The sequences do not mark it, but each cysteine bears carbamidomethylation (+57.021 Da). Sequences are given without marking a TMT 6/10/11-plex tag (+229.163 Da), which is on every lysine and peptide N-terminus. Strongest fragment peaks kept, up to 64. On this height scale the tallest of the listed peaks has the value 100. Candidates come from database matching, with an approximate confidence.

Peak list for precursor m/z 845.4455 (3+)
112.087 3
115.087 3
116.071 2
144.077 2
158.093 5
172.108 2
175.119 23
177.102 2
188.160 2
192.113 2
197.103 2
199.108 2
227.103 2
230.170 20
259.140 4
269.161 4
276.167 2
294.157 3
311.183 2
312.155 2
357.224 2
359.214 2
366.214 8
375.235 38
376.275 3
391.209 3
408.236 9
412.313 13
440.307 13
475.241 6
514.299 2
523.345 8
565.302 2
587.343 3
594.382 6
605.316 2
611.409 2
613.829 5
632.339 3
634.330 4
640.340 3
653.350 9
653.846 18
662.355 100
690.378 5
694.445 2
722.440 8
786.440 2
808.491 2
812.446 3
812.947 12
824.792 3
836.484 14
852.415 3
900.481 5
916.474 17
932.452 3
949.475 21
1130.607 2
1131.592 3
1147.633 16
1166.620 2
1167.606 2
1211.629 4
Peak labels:
ion	m/z
imm. R-NH3	112.087
y1-NH3	158.093
y1	175.119
int. PE-CO	199.108
int. PE	227.103
tag ion	230.170
y2-NH3	259.140
y2	276.167
int. PGR	311.183
int. PVD	312.155
y3-H2O	357.224
y3	375.235
int. PPGR	408.236
a2	412.313
b2	440.307
b3-CH4SO	523.345
y10^2	565.302
b3	587.343
b4-CH4SO	594.382
y11-NH3^2	605.316
y11^2	613.829
int. PPGRPE	634.330
y12-H2O^2	653.350
y12-NH3^2	653.846
y12^2	662.355
y6	690.378
b5-CH4SO	722.440
b5	786.440
b6-CH4SO	836.484
b6	900.481
y8	916.474
b9-CH4SO	1147.633
b9	1211.629
Peptide call: PIM(ox)AQNPVDPPGRPEVTDVTR, probability 0.98
PTMs: oxidation on M3; Formula: C106[13C]4H181N30[15N]O35S; Calculated monoisotopic mass: 2533.3162 Da; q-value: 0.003; From protein: Titin (Ttn, A2ASS6); Organism: Mus musculus; Precursor neutral mass: 2533.315 Da; Stretches of unproven order: P1-I2, A4-Q5, P7-D9, G12-R13, P14-E15, V16-D18

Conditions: The sample under study is from Mus musculus. Sample details: strain: C57BL/6 background; material: tibialis anterior muscle; health: mixed: healthy and Duchenne muscular dystrophy models; multiplexed genotypes: wild type, mdx, mdx52 (3 mice each); fraction: IEF fraction 47. The peptides result from digestion with trypsin. Tandem mass spectra were obtained on Q Exactive by means of HCD fragmentation.